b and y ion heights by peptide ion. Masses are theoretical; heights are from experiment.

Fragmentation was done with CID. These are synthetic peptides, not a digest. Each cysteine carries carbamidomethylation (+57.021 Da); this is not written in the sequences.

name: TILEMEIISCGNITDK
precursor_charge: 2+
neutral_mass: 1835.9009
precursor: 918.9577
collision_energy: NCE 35
mzs: [262.140,328.223,363.187,457.266,476.271,504.245,588.306,590.314,625.308,647.336,690.828,717.349,755.350,807.367,811.892,830.433,868.434,894.399,943.517,1007.483,1030.549,1120.567,1190.580,1247.601,1249.609,1361.644,1380.650,1474.728,1509.692,1575.776,1622.776,1690.803]
intensities: [1,1,24,4,9,1,3,9,1,29,1,12,2,43,8,27,1,100,21,43,15,18,5,4,12,9,7,39,4,7,2,4]
annotation: ["y2","b3","y3","b4","y4","y9++","b5","y5","y11++","y6","y12++","b6","y13++","y7","y14++","b7","y15++","y8","b8","y9","b9","y10","b10","b11","y11","b12","y12","b13","y13","b14","y14","b15"]

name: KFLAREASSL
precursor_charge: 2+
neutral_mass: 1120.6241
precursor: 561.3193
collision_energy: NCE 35
mzs: [219.134,276.171,306.166,308.700,373.221,377.203,389.255,408.740,423.738,452.256,460.292,495.772,497.272,506.246,616.393,662.347,733.384,745.436,816.473,846.468,903.505,990.537,993.536]
intensities: [6,7,2,1,1,1,4,4,1,10,4,32,2,2,3,8,29,6,12,76,5,2,100]
annotation: ["y2","b2","y3","b5++","b6++","y4","b3","b7++","y8++","b8++","b4","b9++","y9++","y5","b5","y6","y7","b6","b7","y8","b8","b9","y9"]

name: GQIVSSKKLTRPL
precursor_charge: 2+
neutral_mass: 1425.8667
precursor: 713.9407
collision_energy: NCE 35
mzs: [229.155,299.171,364.245,385.256,398.240,428.292,471.293,485.272,486.303,515.324,564.859,572.304,599.388,599.867,621.401,648.393,685.430,700.399,727.482,828.494,855.577,941.578,942.609,1029.641,1042.625,1128.710,1198.727,1241.794]
intensities: [5,21,1,9,6,10,5,11,27,11,42,8,100,100,29,12,9,4,42,12,20,13,27,56,9,23,13,6]
annotation: ["y2","b3","y6++","y3","b4","y7++","b9++","b5","y4","y9++","y10++","b6","y5","b11++","y11++","b12++","y12++","b7","y6","b8","y7","b9","y8","y9","b10","y10","b11","y11"]

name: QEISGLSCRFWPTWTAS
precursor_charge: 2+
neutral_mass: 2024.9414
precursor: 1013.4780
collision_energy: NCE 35
mzs: [371.193,458.225,464.214,515.246,516.251,565.262,576.285,589.785,628.330,656.301,662.314,715.362,731.351,756.359,781.875,828.385,848.394,874.914,875.393,925.438,949.449,960.957,995.462,1031.494,1151.563,1178.562,1311.594,1364.642,1398.626,1461.694,1511.710,1562.742,1568.731,1655.763,1748.821,1768.848]
intensities: [2,2,4,2,2,4,1,1,3,1,60,4,3,2,6,6,32,16,22,23,5,31,99,3,3,12,3,100,14,2,2,6,2,3,1,1]
annotation: ["b3","b4","y4","b5","b9++","y5","y9++","b10++","b6","y10++","y6","b7","b12++","y12++","b13++","y14++","y7","b14++","b8","b15++","y16++","b16++","y8","b9","y9","b10","y10","b11","y11","b12","y12","b13","y13","y14","b14","y15"]

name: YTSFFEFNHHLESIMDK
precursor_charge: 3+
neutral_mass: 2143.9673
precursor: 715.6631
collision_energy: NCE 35
mzs: [262.140,265.118,297.152,352.150,393.180,418.215,486.745,499.219,506.264,555.274,587.254,593.296,612.296,646.287,655.783,685.830,722.339,750.351,775.330,776.846,820.362,823.885,835.423,876.904,897.419,922.398,940.935,972.482,991.459,999.938,1036.441,1109.541,1173.500,1223.584,1310.559,1423.643,1499.695,1646.763]
intensities: [1,5,1,1,1,1,1,1,1,2,1,3,2,2,4,7,1,9,1,1,1,28,2,2,20,1,100,2,17,5,1,1,1,1,1,1,1,1]
annotation: ["y2","b2","y5++","b3","y3","y7++","y8++","b4","y4","y9++","b9++","y5","y10++","b5","b10++","y11++","y6","y12++","b6","b12++","b13++","y13++","y7","b14++","y14++","b7","y15++","y8","y16++","b16++","b8","y9","b9","y10","b10","b11","y12","y13"]

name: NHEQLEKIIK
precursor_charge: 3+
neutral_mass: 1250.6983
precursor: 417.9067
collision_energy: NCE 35
mzs: [147.113,187.144,191.079,251.192,252.109,255.109,260.197,311.651,315.713,372.255,373.281,376.172,381.152,436.284,440.220,496.762,500.806,501.376,509.210,553.304,569.335,622.294,630.419,743.503,751.337,871.561,879.432,992.516]
intensities: [17,1,1,6,33,2,9,3,6,7,18,2,13,10,6,67,100,100,34,44,22,16,22,5,19,1,8,1]
annotation: ["y1","y3++","b3++","y4++","b2","b4++","y2","b5++","y5++","y6++","y3","b6++","b3","y7++","b7++","b8++","y8++","y4","b4","b9++","y9++","b5","y5","y6","b6","y7","b7","b8"]

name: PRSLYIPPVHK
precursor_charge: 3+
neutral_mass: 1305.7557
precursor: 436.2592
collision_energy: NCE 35
mzs: [142.589,147.113,171.100,227.642,254.161,284.172,289.176,309.174,341.193,345.719,365.716,383.240,414.242,427.250,454.277,480.293,512.303,527.308,577.346,580.832,605.359,617.341,690.430,730.425,827.477,853.493,1023.599]
intensities: [1,1,1,1,1,1,64,10,1,4,29,1,14,5,4,18,1,19,100,6,1,67,2,42,1,1,1]
annotation: ["y2++","y1","b3++","b4++","b2","y2","y5++","b5++","b3","y6++","b6++","y3","b7++","y7++","b4","y4","b9++","y9++","y5","b10++","y10++","b5","y6","b6","b7","y7","b9"]

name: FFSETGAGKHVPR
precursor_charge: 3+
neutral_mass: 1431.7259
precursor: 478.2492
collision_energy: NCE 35
mzs: [175.119,186.124,254.653,272.172,295.144,318.701,347.211,371.240,382.176,411.241,508.299,511.219,526.286,531.754,569.802,581.288,612.266,629.814,636.394,643.336,669.288,693.415,740.325,764.453,797.346,821.474,922.522,925.441,1062.500]
intensities: [1,1,2,1,8,1,1,1,1,2,2,1,3,1,100,1,1,1,1,6,1,1,1,1,1,1,1,1,1]
annotation: ["y1","y3++","y4++","y2","b2","y5++","y6++","y3","b3","y8++","y4","b4","y10++","b10++","y11++","b11++","b5","b12++","y5","y12++","b6","y6","b7","y7","b8","y8","y9","b9","b10"]

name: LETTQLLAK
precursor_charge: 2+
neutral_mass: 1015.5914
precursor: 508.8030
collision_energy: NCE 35
mzs: [147.113,218.150,243.134,286.692,331.234,337.216,344.182,387.740,444.318,445.229,452.261,572.377,573.288,673.424,686.372,774.472,799.456,870.493,903.515]
intensities: [1,7,35,1,4,1,5,3,6,2,1,5,3,12,3,100,8,5,5]
annotation: ["y1","y2","b2","y5++","y3","y6++","b3","y7++","y4","b4","y8++","y5","b5","y6","b6","y7","b7","b8","y8"]

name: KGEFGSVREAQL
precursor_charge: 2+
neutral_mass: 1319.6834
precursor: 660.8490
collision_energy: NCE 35
mzs: [331.198,353.182,358.208,430.235,431.233,460.240,462.235,531.272,595.302,606.288,616.341,715.410,802.442,859.463,990.500,1006.532,1061.537,1135.574,1189.596,1192.596]
intensities: [5,9,9,4,9,9,21,26,100,7,65,8,11,20,8,11,8,7,3,28]
annotation: ["y3","b7++","y6++","y8++","b8++","y4","b4","b10++","b11++","b6","y5","y6","y7","y8","b9","y9","b10","y10","b11","y11"]

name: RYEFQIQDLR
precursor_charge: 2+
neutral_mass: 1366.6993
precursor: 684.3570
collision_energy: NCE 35
mzs: [288.203,320.172,362.674,403.230,419.216,449.214,460.253,483.246,531.289,540.759,596.283,597.301,606.306,644.373,724.341,772.431,837.425,919.500,965.484,1048.542,1080.511,1193.595,1211.605]
intensities: [54,1,1,1,1,3,1,1,1,1,1,1,1,1,3,1,3,5,3,1,100,3,4]
annotation: ["y2","b2","b5++","y3","b6++","b3","y7++","b7++","y4","b8++","b4","b9++","y9++","y5","b5","y6","b6","y7","b7","y8","b8","b9","y9"]

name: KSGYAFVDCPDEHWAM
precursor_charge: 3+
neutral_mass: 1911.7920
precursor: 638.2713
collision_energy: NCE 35
mzs: [216.134,221.095,254.132,273.156,337.142,377.200,407.175,434.714,436.219,443.182,507.256,514.729,523.197,544.234,563.255,580.710,620.769,654.325,673.276,685.290,703.779,739.297,753.393,788.303,846.859,849.340,868.420,882.378,885.356,892.856,1028.451,1045.387,1125.503,1160.414,1240.530,1259.482,1369.573,1406.550]
intensities: [1,1,1,1,1,1,1,3,1,9,3,11,8,1,4,4,7,4,1,2,1,1,7,2,10,1,5,100,14,2,4,1,1,1,1,1,1,1]
annotation: ["b2","y2","b5++","b3","y5++","b7++","y3","b8++","b4","y7++","b5","b9++","y8++","y4","b10++","y9++","b11++","b6","y5","b12++","y11++","y12++","b7","y6","b14++","y14++","b8","b15++","y7","y15++","b9","y8","b10","y9","b11","y10","b12","y11"]